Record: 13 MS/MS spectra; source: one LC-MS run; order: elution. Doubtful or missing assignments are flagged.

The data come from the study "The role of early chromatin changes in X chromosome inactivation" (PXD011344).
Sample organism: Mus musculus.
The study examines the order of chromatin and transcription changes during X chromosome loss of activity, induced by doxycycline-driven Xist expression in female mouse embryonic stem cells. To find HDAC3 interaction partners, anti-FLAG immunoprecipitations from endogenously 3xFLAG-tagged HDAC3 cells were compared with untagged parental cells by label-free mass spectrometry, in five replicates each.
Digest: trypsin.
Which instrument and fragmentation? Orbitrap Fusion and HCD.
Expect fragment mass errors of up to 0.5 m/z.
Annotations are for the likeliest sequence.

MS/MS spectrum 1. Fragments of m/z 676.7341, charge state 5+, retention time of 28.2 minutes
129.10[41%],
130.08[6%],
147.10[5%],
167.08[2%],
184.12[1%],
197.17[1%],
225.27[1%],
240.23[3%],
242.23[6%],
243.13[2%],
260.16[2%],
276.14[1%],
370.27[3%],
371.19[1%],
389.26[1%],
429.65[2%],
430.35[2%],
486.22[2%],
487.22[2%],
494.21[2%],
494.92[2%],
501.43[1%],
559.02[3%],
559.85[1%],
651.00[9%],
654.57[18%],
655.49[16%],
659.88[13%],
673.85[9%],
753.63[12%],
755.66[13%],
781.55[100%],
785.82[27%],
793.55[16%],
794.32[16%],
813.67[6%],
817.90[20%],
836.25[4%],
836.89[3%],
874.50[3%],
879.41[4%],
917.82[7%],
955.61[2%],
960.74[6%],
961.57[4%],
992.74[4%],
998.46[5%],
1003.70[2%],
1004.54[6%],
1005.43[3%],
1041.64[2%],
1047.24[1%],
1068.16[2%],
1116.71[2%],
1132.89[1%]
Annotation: -
Match: none found

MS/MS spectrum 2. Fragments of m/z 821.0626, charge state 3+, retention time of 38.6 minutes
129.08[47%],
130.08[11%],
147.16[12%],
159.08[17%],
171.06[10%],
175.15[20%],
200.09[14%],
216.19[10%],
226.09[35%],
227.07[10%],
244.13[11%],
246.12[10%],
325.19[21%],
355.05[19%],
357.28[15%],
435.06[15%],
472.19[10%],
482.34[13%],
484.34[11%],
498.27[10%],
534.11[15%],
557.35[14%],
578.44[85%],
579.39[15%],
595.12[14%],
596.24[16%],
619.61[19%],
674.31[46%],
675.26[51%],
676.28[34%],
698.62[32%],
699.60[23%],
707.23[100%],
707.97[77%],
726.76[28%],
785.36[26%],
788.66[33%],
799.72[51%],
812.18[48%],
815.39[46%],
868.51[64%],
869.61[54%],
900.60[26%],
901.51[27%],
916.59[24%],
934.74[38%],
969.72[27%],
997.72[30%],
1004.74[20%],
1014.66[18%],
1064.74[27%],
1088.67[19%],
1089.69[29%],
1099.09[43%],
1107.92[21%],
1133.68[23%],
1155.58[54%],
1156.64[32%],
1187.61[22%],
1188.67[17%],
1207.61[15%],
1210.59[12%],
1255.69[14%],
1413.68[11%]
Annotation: -
Match: unidentified

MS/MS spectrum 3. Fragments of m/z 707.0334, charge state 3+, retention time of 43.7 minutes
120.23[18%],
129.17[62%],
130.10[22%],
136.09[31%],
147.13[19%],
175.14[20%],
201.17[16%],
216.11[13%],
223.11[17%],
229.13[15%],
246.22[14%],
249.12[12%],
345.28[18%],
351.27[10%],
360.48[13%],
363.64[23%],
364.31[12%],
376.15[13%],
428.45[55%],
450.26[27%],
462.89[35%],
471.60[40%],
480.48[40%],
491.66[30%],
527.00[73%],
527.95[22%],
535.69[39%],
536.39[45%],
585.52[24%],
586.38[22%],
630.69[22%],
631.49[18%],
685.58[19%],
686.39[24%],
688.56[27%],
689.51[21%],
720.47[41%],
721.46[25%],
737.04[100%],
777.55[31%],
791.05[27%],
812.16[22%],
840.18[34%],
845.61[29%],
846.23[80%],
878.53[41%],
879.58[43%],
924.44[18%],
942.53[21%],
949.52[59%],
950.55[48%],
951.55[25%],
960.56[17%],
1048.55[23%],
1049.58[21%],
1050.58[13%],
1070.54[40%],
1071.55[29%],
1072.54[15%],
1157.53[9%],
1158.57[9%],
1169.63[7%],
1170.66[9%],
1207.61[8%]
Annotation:
  120.23 imm. F
  129.17 a1+ or y1-H2O+
  147.13 y1+
  246.22 y2+
  345.28 y3+
  351.27 b3+
  363.64 b6++
  428.45 b7++
  450.26 b4+
  527.00 b9-H2O++
  535.69 b9++
  585.52 b10++
  720.47 y6+
  721.46 y6+ M+1
  878.53 y8+
  924.44 b8-H2O+
  942.53 b8+
  949.52 y9+
  1048.55 y10+
  1070.54 b9+
  1071.55 b9+ M+1
  1169.63 b10+
Match: RGHVFEESQVAGTPMFVVK selected as M+1
Confidence: good
Close rivals: none found
Modified residues: none

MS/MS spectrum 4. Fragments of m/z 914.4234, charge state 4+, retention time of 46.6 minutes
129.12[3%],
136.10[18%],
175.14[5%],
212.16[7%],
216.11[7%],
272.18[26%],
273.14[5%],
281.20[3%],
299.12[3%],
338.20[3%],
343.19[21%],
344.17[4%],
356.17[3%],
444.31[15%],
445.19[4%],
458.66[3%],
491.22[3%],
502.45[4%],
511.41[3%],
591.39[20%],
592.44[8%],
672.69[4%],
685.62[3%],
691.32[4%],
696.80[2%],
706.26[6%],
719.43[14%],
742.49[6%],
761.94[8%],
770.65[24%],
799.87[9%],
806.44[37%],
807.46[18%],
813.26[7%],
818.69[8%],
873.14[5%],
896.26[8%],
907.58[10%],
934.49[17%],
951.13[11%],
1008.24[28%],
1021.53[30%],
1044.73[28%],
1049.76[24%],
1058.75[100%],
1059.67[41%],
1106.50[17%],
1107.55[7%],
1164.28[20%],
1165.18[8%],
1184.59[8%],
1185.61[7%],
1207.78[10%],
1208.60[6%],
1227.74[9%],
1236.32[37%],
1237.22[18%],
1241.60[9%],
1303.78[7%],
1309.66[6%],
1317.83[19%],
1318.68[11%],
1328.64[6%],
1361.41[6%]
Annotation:
  136.10 imm. Y
  175.14 y1+
  272.18 y2+
  343.19 y3+
  444.31 y4+
  445.19 y4+ M+1
  511.41 y9++
  591.39 y5+
  592.44 y5+ M+1
  719.43 y6+
  770.65 y14++ or b22-H2O+++
  806.44 y7+
  807.46 y7+ M+1
  907.58 b17++
  934.49 y8+
  951.13 b18++
  1008.24 b19++
  1021.53 y9+
  1049.76 b20-H2O++
  1058.75 b20++
  1106.50 b11+
  1107.55 b11+ M+1
  1164.28 b22++
  1184.59 y10+
  1185.61 y10+ M+1
  1207.78 b23++
  1236.32 b24++
  1241.60 y11+
  1309.66 b13-NH3+
  1317.83 b25++
  1328.64 y12+
  1361.41 b26++
Match: GPANGFR[Methyl]GGYDGYRPSFSNTPNSGYSQSQFTAPR
Confidence: good
Close rivals: GPANGFRGGYDGYR[Methyl]PSFSNTPNSGYSQSQFTAPR - speculative
Same sequence; the site is what is uncertain.
Modified residues: methylation on R7
Precursor mass error: -0.7 ppm
Protein: Caprin-1 (Caprin1, Q60865)

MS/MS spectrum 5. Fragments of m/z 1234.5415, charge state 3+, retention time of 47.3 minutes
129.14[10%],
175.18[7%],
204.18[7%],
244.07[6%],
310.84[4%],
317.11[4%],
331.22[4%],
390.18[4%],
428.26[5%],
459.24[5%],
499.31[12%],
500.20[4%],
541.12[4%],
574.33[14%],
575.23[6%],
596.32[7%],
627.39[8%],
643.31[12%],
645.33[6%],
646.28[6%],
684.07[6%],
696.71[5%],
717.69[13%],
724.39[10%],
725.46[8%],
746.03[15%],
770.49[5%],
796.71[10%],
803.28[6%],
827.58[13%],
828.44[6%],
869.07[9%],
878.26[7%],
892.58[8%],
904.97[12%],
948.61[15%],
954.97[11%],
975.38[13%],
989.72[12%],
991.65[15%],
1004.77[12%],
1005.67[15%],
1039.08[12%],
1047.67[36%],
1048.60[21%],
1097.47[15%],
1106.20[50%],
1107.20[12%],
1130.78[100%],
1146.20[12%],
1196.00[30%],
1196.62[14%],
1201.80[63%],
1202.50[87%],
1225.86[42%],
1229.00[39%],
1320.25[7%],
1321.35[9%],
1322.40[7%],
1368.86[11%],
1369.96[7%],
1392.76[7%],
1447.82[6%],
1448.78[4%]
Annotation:
  129.14 y1-H2O+ or b2++
  204.18 y3++
  244.07 y2+
  596.32 y10++
  975.38 y17++
Match: QQCCEEDLDVSSKDDGGTWVAEDAGERSRQYPK
Confidence: tentative
Close rivals: none found

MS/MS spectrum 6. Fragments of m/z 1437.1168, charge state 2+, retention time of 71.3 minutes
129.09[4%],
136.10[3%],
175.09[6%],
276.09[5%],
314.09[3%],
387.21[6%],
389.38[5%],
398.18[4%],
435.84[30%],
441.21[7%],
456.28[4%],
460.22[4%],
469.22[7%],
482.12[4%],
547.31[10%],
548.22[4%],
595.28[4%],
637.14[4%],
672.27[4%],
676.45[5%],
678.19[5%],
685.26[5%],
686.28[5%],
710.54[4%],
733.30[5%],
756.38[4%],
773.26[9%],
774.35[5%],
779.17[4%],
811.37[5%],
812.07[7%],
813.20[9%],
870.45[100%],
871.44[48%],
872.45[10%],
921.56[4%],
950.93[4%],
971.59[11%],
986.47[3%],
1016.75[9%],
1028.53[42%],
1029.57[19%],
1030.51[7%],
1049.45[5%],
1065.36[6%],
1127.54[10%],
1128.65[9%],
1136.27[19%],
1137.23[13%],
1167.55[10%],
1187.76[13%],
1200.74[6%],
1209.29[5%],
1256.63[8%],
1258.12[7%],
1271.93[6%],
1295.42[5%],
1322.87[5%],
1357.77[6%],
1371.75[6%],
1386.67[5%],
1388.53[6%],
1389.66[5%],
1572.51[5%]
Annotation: -
Match: not identified

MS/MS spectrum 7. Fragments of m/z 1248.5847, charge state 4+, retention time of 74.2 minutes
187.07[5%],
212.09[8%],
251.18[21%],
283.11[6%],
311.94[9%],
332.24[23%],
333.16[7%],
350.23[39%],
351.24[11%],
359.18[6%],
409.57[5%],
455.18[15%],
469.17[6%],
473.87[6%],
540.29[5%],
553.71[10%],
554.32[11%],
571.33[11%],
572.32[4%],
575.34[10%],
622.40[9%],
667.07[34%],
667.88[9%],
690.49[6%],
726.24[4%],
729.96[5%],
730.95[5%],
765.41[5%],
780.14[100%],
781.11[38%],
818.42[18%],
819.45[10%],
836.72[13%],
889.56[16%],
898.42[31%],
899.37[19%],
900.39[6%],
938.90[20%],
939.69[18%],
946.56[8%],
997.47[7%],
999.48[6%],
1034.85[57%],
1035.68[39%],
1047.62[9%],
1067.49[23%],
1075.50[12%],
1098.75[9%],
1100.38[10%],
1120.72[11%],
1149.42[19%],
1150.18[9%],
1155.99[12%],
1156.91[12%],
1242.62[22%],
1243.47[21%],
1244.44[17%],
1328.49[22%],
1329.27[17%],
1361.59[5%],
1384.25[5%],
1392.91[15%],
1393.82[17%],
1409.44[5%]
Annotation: -
Match: none found

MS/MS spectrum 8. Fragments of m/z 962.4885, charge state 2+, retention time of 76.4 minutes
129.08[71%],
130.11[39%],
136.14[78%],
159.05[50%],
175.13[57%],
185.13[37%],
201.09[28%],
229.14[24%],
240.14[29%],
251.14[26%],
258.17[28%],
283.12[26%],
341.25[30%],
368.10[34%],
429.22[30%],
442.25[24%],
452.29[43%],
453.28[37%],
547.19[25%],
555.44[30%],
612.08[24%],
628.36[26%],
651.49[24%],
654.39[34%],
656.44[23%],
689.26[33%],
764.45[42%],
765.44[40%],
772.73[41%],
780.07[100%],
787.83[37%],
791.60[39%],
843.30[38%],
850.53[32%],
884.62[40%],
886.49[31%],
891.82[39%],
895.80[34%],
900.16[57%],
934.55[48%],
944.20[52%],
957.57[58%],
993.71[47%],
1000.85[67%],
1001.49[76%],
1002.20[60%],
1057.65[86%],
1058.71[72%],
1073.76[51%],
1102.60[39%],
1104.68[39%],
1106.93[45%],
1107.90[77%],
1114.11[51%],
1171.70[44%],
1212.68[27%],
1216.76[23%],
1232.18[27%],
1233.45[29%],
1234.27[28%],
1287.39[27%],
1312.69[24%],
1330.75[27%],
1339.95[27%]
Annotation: -
Match: no reliable match

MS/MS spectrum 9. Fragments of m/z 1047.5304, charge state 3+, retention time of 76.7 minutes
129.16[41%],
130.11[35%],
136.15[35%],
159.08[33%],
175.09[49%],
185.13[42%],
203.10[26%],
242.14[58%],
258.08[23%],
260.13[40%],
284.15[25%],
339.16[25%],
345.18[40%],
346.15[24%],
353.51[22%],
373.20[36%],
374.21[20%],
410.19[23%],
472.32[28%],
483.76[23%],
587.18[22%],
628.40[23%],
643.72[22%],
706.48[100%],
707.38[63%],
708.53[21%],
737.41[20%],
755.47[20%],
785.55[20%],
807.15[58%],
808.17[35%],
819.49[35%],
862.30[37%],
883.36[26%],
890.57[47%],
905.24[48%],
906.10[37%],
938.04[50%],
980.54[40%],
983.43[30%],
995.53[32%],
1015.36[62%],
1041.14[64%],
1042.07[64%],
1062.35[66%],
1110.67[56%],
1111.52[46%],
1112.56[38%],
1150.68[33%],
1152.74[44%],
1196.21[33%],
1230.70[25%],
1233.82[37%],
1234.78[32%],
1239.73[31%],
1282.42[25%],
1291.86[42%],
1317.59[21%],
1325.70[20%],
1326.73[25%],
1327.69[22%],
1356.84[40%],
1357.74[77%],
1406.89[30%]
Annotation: -
Match: unidentified

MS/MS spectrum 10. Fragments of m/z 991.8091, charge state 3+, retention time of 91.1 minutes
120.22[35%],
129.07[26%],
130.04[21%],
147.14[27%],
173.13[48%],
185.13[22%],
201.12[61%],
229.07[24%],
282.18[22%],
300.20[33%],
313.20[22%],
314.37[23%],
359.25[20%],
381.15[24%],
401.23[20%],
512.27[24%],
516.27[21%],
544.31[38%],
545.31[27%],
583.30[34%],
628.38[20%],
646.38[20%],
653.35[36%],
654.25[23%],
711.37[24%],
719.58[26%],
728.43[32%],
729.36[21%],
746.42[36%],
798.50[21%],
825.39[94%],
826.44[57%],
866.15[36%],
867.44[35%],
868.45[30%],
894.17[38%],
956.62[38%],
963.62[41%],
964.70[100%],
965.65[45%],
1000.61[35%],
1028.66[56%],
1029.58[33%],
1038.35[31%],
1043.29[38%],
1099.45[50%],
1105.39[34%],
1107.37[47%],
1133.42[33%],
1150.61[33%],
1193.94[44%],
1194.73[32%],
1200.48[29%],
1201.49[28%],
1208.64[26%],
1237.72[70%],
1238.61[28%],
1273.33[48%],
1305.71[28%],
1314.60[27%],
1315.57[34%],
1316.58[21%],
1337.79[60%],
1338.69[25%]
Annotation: -
Match: unassigned

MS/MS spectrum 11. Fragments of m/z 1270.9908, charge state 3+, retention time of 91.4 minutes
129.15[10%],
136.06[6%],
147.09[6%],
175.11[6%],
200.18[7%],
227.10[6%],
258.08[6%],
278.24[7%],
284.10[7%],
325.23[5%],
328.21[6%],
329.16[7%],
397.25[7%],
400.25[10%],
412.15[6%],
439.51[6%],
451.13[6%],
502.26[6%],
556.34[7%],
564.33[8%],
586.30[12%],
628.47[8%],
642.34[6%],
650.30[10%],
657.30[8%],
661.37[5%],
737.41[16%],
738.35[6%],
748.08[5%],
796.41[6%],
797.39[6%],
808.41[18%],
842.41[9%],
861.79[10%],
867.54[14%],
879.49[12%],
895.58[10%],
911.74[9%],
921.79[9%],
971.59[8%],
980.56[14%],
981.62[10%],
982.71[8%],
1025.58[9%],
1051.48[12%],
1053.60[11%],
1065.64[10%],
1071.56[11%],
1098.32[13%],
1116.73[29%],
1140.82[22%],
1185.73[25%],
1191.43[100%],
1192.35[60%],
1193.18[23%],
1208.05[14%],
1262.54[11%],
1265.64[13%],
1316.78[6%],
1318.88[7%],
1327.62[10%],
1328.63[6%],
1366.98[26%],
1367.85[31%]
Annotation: -
Match: none found

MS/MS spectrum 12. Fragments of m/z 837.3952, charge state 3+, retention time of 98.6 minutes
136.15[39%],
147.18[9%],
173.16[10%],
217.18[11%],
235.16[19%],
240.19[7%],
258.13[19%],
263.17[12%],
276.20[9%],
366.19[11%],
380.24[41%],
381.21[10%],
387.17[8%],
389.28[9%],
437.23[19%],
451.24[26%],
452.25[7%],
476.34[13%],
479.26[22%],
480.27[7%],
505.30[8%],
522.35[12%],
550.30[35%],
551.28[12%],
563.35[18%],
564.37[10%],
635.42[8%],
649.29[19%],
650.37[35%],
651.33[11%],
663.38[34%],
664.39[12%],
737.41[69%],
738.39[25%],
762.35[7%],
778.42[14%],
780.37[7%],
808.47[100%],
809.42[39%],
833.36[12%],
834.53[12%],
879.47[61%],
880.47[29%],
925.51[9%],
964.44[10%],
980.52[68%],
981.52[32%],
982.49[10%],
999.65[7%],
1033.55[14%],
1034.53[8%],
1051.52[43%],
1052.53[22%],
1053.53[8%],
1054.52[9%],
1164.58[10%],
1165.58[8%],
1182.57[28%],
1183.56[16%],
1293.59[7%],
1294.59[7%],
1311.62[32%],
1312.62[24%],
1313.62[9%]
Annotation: -
Match: unidentified

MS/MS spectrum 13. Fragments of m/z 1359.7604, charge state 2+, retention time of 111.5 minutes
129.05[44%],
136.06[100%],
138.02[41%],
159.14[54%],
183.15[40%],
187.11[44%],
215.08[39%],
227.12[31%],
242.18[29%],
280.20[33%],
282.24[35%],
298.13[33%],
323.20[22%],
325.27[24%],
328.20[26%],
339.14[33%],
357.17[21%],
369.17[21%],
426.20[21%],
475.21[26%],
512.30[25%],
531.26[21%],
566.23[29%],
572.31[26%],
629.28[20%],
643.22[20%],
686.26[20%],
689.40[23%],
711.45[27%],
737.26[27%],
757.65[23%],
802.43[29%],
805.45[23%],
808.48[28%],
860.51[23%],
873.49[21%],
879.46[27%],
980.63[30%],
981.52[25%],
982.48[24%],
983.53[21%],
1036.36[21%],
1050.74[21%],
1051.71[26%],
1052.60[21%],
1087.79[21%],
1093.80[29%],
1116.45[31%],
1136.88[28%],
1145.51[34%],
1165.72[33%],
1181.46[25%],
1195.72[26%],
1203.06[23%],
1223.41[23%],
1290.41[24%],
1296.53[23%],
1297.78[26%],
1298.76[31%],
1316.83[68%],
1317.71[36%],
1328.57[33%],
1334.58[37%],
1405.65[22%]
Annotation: -
Match: not identified